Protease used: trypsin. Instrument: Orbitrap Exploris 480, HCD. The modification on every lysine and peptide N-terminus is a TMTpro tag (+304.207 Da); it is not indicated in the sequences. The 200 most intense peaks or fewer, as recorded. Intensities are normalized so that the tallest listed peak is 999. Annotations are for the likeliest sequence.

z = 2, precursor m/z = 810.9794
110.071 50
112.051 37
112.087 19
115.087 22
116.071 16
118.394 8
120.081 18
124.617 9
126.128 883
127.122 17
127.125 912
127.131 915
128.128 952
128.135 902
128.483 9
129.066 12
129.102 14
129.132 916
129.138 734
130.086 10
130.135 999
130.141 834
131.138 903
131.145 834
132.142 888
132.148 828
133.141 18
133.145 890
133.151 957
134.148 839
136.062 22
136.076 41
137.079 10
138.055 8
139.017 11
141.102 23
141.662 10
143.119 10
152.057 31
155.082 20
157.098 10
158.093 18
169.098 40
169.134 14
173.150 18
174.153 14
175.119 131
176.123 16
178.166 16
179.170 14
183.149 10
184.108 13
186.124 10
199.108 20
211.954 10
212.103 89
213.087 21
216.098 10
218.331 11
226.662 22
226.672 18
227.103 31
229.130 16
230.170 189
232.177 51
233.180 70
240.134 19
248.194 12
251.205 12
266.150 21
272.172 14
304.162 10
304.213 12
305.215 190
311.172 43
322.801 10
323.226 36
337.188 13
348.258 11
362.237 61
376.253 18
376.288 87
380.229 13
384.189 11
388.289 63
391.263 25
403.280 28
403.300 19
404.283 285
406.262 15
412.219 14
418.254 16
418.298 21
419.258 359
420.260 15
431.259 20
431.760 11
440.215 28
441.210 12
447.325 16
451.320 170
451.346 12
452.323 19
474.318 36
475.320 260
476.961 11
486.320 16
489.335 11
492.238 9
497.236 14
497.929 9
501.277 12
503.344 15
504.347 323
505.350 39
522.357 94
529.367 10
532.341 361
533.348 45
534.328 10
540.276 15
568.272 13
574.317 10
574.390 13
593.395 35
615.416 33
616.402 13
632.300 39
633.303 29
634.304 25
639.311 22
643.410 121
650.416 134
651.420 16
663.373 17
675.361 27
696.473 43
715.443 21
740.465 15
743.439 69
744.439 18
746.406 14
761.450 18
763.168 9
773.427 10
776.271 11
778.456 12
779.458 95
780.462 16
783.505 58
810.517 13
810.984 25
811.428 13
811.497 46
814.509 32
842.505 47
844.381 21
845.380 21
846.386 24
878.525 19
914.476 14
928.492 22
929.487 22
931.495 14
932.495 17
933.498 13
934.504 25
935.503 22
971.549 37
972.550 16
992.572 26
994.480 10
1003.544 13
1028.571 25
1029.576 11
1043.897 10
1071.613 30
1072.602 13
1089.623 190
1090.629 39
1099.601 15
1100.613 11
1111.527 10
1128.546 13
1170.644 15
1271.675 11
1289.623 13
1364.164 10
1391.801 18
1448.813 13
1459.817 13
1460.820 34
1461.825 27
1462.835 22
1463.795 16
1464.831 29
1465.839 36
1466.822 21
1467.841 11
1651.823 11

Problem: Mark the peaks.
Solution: {"451.320": "y1", "522.357": "y2", "593.395": "y3", "650.416": "y4", "779.458": "y5", "878.525": "y6", "992.572": "y7", "1089.623": "y8", "362.237": "b1", "419.258": "b2", "532.341": "b3", "743.439": "b5", "842.505": "b6", "971.549": "b7", "1028.571": "b8", "1099.601": "b9", "1170.644": "b10", "761.450": "y5-H2O", "1071.613": "y8-H2O", "1072.602": "y8-NH3", "391.263": "a2", "504.347": "a3", "715.443": "a5", "814.509": "a6", "810.984": "precursor 2+", "129.066": "internal GA", "184.108": "internal PN-CO", "212.103": "internal PN", "311.172": "internal PNV", "440.215": "internal PNVE", "497.236": "internal PNVEG", "568.272": "internal PNVEGA", "305.215": "whole tag", "126.128": "tag reporter", "127.122": "tag reporter", "127.125": "tag reporter", "127.131": "tag reporter", "128.128": "tag reporter", "128.135": "tag reporter", "129.132": "tag reporter", "129.138": "tag reporter", "130.135": "tag reporter", "130.141": "tag reporter", "131.138": "tag reporter", "131.145": "tag reporter", "132.142": "tag reporter", "132.148": "tag reporter", "133.141": "tag reporter", "133.145": "tag reporter", "133.151": "tag reporter", "134.148": "tag reporter", "420.260": "b2 isotope", "452.323": "y1 isotope", "505.350": "a3 isotope", "533.348": "b3 isotope", "651.420": "y4 isotope", "744.439": "b5 isotope", "780.462": "y5 isotope", "972.550": "b7 isotope", "1029.576": "b8 isotope", "1090.629": "y8 isotope", "1100.613": "b9 isotope"}

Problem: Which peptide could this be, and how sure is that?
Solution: GGIPNVEGAAK [99%]

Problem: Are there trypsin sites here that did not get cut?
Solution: No site was missed.

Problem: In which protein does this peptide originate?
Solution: Guanine nucleotide-binding protein-like 3 (GNL3, Q9BVP2), residues 378 to 388.

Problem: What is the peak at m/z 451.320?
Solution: m/z 451.320 represents y1, namely the last residue (K), charge 1+.

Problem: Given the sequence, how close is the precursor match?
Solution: The calculated value is m/z 810.9819, and the resulting error is -3.1 ppm.